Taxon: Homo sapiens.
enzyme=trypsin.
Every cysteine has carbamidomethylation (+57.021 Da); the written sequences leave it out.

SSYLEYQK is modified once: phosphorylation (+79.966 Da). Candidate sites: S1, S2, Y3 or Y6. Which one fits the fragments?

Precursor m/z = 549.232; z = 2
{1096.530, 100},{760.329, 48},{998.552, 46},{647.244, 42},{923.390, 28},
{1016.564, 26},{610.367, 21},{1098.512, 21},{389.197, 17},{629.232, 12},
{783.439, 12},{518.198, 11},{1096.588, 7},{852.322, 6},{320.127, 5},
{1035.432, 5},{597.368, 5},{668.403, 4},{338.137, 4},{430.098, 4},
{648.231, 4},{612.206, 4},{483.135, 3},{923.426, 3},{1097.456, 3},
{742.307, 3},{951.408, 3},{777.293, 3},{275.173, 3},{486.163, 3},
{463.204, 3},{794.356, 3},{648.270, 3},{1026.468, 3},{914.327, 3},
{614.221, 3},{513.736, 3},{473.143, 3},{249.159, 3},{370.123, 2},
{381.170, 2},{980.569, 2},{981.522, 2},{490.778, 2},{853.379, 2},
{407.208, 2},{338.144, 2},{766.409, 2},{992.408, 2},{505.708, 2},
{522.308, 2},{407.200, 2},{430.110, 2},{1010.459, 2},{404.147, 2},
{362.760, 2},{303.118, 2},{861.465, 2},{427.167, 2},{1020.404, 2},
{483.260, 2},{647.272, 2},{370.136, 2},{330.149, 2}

On the basis of y3 at 518.198, y4 at 647.244 and y5 at 760.329, the site that fits is Y6, not Y3. Ion(s) y4 at 647.244, y5 at 760.329 and y6 at 923.390: match for Y6, no match for S2. y4 at 647.244, y5 at 760.329 and y6 at 923.390 can be explained by Y6 but not by S1. Site = Y6; peptide = SSYLEY[Phospho]QK.

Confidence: 99%
Fragment ions: 760.329: y5; 647.244: y4; 923.390: y6; 629.232: y4-H2O; 518.198: y3; 320.127: b3-H2O; 338.137: b3; 1097.456: precursor; 742.307: y5-H2O; 275.173: y2; 486.163: LEY[Phospho] internal; 614.221: LEY[Phospho]Q internal; 992.408: y7-H2O; 505.708: y7++